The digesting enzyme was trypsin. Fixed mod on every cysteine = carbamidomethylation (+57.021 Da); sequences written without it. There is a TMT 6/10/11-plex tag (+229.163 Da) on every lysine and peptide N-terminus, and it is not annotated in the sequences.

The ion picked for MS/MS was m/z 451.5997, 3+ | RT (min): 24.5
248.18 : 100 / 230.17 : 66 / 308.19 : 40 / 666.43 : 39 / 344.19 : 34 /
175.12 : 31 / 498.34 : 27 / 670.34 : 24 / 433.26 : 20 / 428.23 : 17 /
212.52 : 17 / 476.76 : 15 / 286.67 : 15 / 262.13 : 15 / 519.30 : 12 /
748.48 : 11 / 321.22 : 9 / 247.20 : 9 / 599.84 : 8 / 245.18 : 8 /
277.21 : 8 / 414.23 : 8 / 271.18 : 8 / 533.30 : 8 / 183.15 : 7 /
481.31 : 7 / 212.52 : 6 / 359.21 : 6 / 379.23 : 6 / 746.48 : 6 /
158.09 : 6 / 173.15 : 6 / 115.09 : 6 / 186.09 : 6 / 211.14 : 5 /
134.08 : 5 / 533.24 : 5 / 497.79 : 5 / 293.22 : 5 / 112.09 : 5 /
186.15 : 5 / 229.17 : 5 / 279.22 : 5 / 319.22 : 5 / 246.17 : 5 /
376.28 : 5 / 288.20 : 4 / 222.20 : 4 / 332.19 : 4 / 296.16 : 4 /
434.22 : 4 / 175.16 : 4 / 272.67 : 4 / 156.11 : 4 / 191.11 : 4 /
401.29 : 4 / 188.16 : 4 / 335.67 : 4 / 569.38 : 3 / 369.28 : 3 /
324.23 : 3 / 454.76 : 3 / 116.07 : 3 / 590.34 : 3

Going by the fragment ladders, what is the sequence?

For precursor m/z 451.5997 and charge 3+: neutral mass 1351.777 Da.

The y-ion series, read from the C-terminus, with a start of 19.018 (water plus a proton):
y1 175.12: +156.10 = R
y2 288.20: +113.08 = L/I
y3 401.29: +113.09 = L/I
y4 498.34: +97.05 = P
y5 569.38: +71.04 = A
y6 666.43: +97.05 = P
Mass difference, last y ion to MH+: 686.35 = a stretch of undetermined residues

Partial sequence: [686.35 Da]PAPLLR. Mass does not tell L from I, so L stands for either.

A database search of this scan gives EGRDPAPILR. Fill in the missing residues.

686.35: (+229.16)-EGRD, 686.355 by calculation
Peptide mass: 1351.777 Da (calculated).

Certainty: near certain
Fragment ions:
  112.09 imm R-NH3
  158.09 y(1)-NH3+
  175.12 y(1)+
  230.17 tag ion
  271.18 y(2)-NH3+
  286.67 b(3)++
  288.20 y(2)+
  324.23 int. PIL
  335.67 b(4)-NH3++
  344.19 b(4)++
  359.21 b(1)+
  379.23 int. PAPI
  401.29 y(3)+
  428.23 b(6)++
  476.76 b(7)++
  481.31 y(4)-NH3+
  497.79 y(9)++
  498.34 y(4)+
  533.30 b(8)++
  569.38 y(5)+
  666.43 y(6)+
  670.34 b(4)-NH3+